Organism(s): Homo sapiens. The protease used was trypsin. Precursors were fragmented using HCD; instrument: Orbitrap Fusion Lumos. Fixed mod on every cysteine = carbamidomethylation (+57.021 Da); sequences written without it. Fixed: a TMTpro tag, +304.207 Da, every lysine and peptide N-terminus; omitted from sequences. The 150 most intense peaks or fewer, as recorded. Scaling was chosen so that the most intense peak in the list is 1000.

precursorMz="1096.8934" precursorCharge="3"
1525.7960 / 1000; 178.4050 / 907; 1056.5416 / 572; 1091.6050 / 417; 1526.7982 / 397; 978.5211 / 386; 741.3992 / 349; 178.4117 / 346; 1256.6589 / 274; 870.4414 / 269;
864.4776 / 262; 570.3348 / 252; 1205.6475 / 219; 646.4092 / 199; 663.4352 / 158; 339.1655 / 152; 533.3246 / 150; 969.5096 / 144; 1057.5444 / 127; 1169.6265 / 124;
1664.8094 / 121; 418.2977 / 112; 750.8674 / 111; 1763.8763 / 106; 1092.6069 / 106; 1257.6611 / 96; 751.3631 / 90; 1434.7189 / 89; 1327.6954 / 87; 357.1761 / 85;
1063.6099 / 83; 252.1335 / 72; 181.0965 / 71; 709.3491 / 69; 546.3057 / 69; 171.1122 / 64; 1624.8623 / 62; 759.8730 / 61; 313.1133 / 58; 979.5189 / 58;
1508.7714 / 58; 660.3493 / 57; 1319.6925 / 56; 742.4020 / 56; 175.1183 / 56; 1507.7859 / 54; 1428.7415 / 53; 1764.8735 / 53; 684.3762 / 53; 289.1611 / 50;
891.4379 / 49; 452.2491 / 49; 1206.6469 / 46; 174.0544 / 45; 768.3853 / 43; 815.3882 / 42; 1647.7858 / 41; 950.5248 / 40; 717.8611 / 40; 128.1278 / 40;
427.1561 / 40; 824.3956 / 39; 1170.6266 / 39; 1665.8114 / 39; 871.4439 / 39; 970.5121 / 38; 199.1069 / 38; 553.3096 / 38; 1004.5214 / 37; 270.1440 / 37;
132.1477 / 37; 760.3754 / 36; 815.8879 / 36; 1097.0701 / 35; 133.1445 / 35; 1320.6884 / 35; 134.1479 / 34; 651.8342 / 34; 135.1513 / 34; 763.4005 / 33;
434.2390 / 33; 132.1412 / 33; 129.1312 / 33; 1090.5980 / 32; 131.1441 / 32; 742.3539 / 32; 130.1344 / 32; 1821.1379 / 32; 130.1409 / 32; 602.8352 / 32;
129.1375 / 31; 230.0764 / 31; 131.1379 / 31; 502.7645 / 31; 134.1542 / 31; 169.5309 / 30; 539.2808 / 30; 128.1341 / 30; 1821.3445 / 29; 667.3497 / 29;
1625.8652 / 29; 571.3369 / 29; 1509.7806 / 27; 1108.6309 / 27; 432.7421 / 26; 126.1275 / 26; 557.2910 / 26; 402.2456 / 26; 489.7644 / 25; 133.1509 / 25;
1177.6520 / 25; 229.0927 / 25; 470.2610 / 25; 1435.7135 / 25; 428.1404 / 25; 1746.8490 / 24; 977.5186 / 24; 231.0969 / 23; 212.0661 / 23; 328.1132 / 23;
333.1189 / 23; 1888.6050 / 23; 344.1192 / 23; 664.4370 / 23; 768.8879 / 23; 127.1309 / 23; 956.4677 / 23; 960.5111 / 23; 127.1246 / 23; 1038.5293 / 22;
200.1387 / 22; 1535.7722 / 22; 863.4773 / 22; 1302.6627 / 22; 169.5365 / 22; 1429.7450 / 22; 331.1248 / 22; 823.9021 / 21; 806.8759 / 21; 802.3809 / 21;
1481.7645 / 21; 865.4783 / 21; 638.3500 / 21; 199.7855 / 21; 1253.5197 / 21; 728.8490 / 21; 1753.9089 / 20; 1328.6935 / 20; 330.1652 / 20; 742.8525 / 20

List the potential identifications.
* LDLW[Dioxidation]NLNNDTEVPTASISVEGNPALNR (prob. 90%)

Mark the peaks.
126.1275 is reporter, 127.1246 is reporter, 127.1309 is reporter, 128.1278 is reporter, 128.1341 is reporter, 129.1312 is reporter, 129.1375 is reporter, 130.1344 is reporter, 130.1409 is reporter, 131.1379 is reporter, 131.1441 is reporter, 132.1412 is reporter, 132.1477 is reporter, 133.1445 is reporter, 133.1509 is reporter, 134.1479 is reporter, 134.1542 is reporter, 135.1513 is reporter, 171.1122 is int(PT-28), 175.1183 is y1, 181.0965 is int(PT-18), 199.1069 is int(PT), 229.0927 is int(NN), 230.0764 is int(ND), 231.0969 is int(TE), 252.1335 is int(PTA-18), 270.1440 is int(PTA), 289.1611 is y2, 313.1133 is int(NDT-18), 330.1652 is int(TEV), 331.1248 is int(NDT), 333.1189 is int(W[Dioxidation]N), 344.1192 is int(NND), 357.1761 is int(PTAS), 402.2456 is y3, 418.2977 is b1, 470.2610 is int(PTASI), 533.3246 is b2, 553.3096 is y5-17, 557.2910 is int(PTASIS), 570.3348 is y5, 571.3369 is y5 M+1, 646.4092 is b3, 667.3497 is y6-17, 684.3762 is y6, 741.3992 is y7, 742.4020 is y7 M+1, 763.4005 is y15^2, 864.4776 is b4, 865.4783 is b4 M+1, 870.4414 is y8, 871.4439 is y8 M+1, 950.5248 is a5, 960.5111 is b5-18, 969.5096 is y9, 970.5121 is y9 M+1, 978.5211 is b5, 979.5189 is b5 M+1, 1038.5293 is y10-18, 1056.5416 is y10, 1057.5444 is y10 M+1, 1063.6099 is a6, 1091.6050 is b6, 1092.6069 is b6 M+1, 1169.6265 is y11, 1170.6266 is y11 M+1, 1177.6520 is a7, 1205.6475 is b7, 1206.6469 is b7 M+1, 1256.6589 is y12, 1257.6611 is y12 M+1, 1302.6627 is b8-17, 1319.6925 is b8, 1320.6884 is b8 M+1, 1327.6954 is y13, 1328.6935 is y13 M+1, 1428.7415 is y14, 1429.7450 is y14 M+1, 1434.7189 is b9, 1435.7135 is b9 M+1, 1507.7859 is y15-18, 1508.7714 is y15-17, 1509.7806 is y15-17 M+1, 1525.7960 is y15, 1526.7982 is y15 M+1, 1535.7722 is b10, 1624.8623 is y16, 1625.8652 is y16 M+1, 1647.7858 is b11-17, 1664.8094 is b11, 1665.8114 is b11 M+1, 1746.8490 is b12-17, 1753.9089 is y17, 1763.8763 is b12, 1764.8735 is b12 M+1